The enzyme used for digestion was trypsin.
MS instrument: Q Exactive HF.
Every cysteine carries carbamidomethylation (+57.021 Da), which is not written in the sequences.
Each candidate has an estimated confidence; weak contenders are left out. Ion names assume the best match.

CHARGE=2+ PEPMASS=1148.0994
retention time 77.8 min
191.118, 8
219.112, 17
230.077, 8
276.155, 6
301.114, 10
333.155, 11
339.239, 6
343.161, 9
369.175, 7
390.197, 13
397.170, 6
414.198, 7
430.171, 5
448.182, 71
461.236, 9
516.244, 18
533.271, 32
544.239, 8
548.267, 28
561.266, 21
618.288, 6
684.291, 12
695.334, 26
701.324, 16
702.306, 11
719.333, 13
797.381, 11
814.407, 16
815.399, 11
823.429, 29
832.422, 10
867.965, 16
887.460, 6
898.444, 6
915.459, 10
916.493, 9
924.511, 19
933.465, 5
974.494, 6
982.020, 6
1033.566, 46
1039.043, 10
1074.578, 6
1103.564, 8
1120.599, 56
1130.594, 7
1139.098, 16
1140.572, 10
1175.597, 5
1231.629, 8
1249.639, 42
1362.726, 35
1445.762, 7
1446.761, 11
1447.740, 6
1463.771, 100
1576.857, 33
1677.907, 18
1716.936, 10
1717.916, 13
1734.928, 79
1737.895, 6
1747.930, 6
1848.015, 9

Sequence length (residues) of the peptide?
It has 21 residues.

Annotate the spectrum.
276.155: y2, 390.197: y3, 461.236: y4, 548.267: y5, 695.334: y6, 823.429: y7, 1033.566: y9, 1120.599: y10, 1249.639: y11, 1362.726: y12, 1463.771: y13, 1576.857: y14, 1677.907: y15, 1734.928: y16, 867.965: y16^2, 1848.015: y17, 924.511: y17^2, 982.020: y18^2, 1039.043: y19^2, 219.112: b2, 333.155: b3, 448.182: b4, 561.266: b5, 618.288: b6, 719.333: b7, 832.422: b8, 933.465: b9, 1175.597: b11, 1747.930: b16, 1103.564: y10-17, 1231.629: y11-18, 1445.762: y13-18, 430.171: b4-18, 544.239: b5-17, 701.324: b7-18, 702.306: b7-17, 814.407: b8-18, 815.399: b8-17, 915.459: b9-18, 191.118: a2, 533.271: a5, 1139.098: parent-18^2, 230.077: internal-ND, 301.114: internal-AND, 339.239: internal-PIK, 343.161: internal-NDI, 414.198: internal-ANDI, 1446.761: y13-18 isotope

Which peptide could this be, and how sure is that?
FANDIGTITLESPIKFSANEK, probability 0.99

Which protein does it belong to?
Peptidase S1 domain-containing protein (100114610, A0A7M7IQW6), residues 119 to 139.

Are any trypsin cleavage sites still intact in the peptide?
1 skipped, after K15.